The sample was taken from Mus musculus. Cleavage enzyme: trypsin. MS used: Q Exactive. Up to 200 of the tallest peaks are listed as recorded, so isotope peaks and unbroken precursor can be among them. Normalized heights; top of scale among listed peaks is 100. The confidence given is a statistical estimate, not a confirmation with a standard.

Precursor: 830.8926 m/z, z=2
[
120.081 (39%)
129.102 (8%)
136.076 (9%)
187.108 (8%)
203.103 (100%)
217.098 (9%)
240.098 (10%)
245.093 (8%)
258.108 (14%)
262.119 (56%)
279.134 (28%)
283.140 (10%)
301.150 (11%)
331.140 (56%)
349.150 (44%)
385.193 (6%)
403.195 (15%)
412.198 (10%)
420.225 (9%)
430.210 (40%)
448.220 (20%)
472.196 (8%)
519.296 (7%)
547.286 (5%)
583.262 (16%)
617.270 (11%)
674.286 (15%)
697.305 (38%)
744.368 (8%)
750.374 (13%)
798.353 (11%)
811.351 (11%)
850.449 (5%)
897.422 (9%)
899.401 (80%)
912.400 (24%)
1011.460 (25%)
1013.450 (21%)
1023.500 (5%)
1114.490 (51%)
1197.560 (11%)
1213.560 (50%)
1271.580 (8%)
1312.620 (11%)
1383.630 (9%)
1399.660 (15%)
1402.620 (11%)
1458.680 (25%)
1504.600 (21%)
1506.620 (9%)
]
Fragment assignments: {"203.10": "y2 +PS", "617.27": "y5 +HYN", "674.29": "y6 +G", "899.40": "y8 +PQ", "1013.45": "y9 +N", "1114.49": "y10 +T", "1213.56": "y11 +V", "1312.62": "y12 +V", "1399.66": "y13 +S", "262.12": "b2 +FN", "349.15": "b3 +S", "448.22": "b4 +V", "547.29": "b5 +V", "1458.68": "b13", "245.09": "b2-NH3", "331.14": "b3-H2O", "430.21": "b4-H2O", "744.37": "b7-H2O", "420.23": "a4", "519.30": "a5", "187.11": "internal-SV", "283.14": "internal-PQG", "301.15": "internal-NSV", "472.20": "internal-GHYN", "583.26": "internal-PQGHY", "697.31": "internal-PQGHYN", "120.08": "F immonium", "136.08": "Y immonium"}
Peptide candidates:
1. FNSVVTNPQGHYNPS (99%)
Monoisotopic mass: 1659.7641 Da
Mass error: +3.9 ppm
Explained intensity: 74%
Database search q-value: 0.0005
Specificity: one end was not made by the enzyme
Residues the ladder does not order: F1-N2, P8-Q9, H11-N13, P14-S15